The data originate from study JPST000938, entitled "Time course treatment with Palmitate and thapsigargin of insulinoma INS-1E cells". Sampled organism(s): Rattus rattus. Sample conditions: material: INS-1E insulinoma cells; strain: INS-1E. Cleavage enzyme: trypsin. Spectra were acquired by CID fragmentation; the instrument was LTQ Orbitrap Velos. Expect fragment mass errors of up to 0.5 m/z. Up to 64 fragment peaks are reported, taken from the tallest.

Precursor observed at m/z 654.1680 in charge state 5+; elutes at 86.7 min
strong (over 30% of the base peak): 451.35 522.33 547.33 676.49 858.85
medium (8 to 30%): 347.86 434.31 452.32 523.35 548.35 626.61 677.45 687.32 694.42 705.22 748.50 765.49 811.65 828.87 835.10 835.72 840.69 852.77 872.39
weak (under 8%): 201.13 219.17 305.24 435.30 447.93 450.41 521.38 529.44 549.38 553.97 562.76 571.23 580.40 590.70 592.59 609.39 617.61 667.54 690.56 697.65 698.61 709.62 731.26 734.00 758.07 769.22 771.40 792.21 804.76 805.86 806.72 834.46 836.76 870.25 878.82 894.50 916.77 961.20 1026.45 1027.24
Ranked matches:
1. (+304.21)-EIM(+15.99)AEDDQVFLM(+15.99)K(+304.21)LQSLLAK(+304.21) (99%)
Formula: C124[13C]21H244N33[15N]3O43S2
Theoretical neutral mass: 3265.8070 Da
Share of listed intensity explained: 62%
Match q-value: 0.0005
Identified fragments:
451.35: y1 +K(+304.21)
522.33: y2 +A
748.50: y4 +LL
835.72: y5 +S
835.10: y16 3+
858.85: y17 3+ +A
434.31: b1 +(+304.21)-E
547.33: b2 +I
694.42: b3 +M(+15.99)
347.86: b3 2+
765.49: b4 +A
894.50: b5 +E
529.44: b2-H2O
676.49: b9 2+ or b3-H2O
828.87: y9 2+ or y16-H2O 3+
435.30: b1 isotope
452.32: y1 isotope
523.35: y2 isotope
548.35: b2 isotope
836.76: y5 isotope